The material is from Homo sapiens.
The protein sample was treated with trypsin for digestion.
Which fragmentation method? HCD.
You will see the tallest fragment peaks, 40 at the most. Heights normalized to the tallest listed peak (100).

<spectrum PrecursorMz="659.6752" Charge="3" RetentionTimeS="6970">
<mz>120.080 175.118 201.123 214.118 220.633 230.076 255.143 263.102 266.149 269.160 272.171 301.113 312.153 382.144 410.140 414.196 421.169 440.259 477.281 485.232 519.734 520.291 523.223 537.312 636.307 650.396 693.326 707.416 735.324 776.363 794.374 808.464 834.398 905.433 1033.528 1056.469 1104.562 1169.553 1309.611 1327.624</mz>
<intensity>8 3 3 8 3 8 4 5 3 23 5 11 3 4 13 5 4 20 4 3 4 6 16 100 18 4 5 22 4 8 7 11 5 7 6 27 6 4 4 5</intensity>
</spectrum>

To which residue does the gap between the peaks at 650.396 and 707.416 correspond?
The gap comes to 57.020. The residue that fits is glycine (G), residue mass 57.021.

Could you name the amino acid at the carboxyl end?
Residue: arginine (R).

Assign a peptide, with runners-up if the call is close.
(+43.01)-DNHLLGTFDLTGIPPAPR (high)

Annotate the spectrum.
537.312 (y5); 1056.469 (b9); 269.160 (y5^2+); 707.416 (y7); 440.259 (y4); 636.307 (b5); 523.223 (b4); 410.140 (b3); 808.464 (y8); 120.080 (imm(F)); 776.363 (b7-18); 794.374 (b7); 520.291 (y5-17); 1327.624 (b12); 693.326 (b6); 263.102 (FD internal); 272.171 (y2); 1169.553 (b10); 519.734 (b9-18^2+); 650.396 (y6); 1309.611 (b12-18); 421.169 (GTFD internal); 382.144 (a3); 255.143 (y2-17); 220.633 (y4^2+); 266.149 (PPA internal); 175.118 (y1)

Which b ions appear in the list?
b3, b4, b5, b6, b7, b9, b10 and b12.

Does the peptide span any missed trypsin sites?
Missed sites: 0.